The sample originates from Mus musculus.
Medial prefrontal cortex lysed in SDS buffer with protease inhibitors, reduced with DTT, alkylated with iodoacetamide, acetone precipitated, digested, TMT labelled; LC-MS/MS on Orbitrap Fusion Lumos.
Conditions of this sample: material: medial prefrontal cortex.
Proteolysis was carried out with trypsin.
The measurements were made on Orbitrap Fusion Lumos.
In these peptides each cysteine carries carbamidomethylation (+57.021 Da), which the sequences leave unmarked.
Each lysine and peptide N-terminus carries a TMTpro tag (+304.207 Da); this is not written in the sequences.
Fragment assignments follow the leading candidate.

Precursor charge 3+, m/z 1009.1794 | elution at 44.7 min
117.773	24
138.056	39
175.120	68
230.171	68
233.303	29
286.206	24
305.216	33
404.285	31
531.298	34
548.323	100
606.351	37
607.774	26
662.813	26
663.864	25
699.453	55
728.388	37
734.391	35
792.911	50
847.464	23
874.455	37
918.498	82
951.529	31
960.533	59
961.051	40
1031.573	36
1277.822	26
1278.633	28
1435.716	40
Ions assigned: 175.12 [y1 +R] | 548.32 [y4 +PLY] | 734.39 [y6 +GE] | 847.46 [y7 +L] | 918.50 [y8 +A] | 1031.57 [y9 +I] | 1278.63 [y11 +SC] | 404.29 [b1 +V] | 606.35 [b5++] | 663.86 [b6++ +D] | 728.39 [b7++ +E] | 792.91 [b8++ +E] | 874.46 [b9++ +Y] | 531.30 [y4-NH3] | 305.22 [whole tag]
Candidate: VKEMDDEEYSCIALGEPLYR
P(correct): 99%
Molecular formula: C120[13C]14H211N27[15N]4O43S2 | Error: +3.1 ppm | Share of listed intensity explained: 57% | Bond coverage: 12 of 19 | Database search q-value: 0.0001 | Precursor neutral mass: 3024.516 Da